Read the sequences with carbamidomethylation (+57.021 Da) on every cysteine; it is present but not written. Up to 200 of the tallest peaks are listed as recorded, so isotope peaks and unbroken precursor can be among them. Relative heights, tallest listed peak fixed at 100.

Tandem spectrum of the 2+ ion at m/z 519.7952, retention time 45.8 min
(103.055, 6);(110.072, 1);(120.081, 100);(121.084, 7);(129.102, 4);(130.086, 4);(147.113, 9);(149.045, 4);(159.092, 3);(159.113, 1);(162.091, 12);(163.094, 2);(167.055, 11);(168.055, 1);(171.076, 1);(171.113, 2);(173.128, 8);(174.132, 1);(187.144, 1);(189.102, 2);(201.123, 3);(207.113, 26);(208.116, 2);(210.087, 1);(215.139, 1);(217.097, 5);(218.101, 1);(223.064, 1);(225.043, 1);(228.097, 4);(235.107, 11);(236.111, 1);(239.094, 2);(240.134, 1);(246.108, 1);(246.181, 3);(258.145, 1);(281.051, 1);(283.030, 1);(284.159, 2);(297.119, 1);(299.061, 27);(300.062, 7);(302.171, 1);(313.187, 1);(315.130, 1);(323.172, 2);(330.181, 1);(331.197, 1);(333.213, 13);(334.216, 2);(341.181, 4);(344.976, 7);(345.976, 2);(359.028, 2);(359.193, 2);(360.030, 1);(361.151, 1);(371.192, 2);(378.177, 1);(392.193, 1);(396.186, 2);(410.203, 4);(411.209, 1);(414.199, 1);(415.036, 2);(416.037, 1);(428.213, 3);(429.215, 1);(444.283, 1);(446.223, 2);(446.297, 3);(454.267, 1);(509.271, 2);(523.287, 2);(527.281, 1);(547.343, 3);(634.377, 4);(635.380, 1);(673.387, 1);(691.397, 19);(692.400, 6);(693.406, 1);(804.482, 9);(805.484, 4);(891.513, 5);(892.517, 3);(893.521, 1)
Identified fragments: 147.113: y1; 246.181: y2; 333.213: y3; 446.297: y4; 547.343: y5; 634.377: y6; 691.397: y7; 804.482: y8; 891.513: y9; 235.107: b2; 129.102: y1-H2O; 130.086: y1-NH3; 673.387: y7-H2O; 217.097: b2-H2O; 330.181: b3-H2O; 207.113: a2; 171.113: internal-LG; 173.128: internal-SL-CO; 187.144: internal-TI-CO; 201.123: internal-SL; 215.139: internal-TI; 228.097: internal-GST-H2O; 240.134: internal-SLG-H2O; 246.108: internal-GST; 258.145: internal-SLG; 284.159: internal-STI-H2O; 302.171: internal-STI; 359.193: internal-LGST; 120.081: imm. F; 121.084: imm. F+i; 174.132: internal-SL-CO+i; 208.116: a2+i; 218.101: b2-H2O+i; 236.111: b2+i; 334.216: y3+i; 635.380: y6+i; 692.400: y7+i; 693.406: y7+2i; 805.484: y8+i; 892.517: y9+i; 893.521: y9+2i
Match: FSLGSTISVK
Confidence in the match: secure, 99%
Modified residues: none; Theoretical neutral mass: 1037.5757 Da; Intensity explained: 68%; Bond coverage: 9 of 9; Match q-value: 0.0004; Order taken from the database: none

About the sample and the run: The sample was taken from Mus musculus. Conditions of this sample: strain: CD1; material: plasma; extract: heparin-bound fraction; health: normal pancreas. Protease for the digest: trypsin. The instrument used was Q Exactive.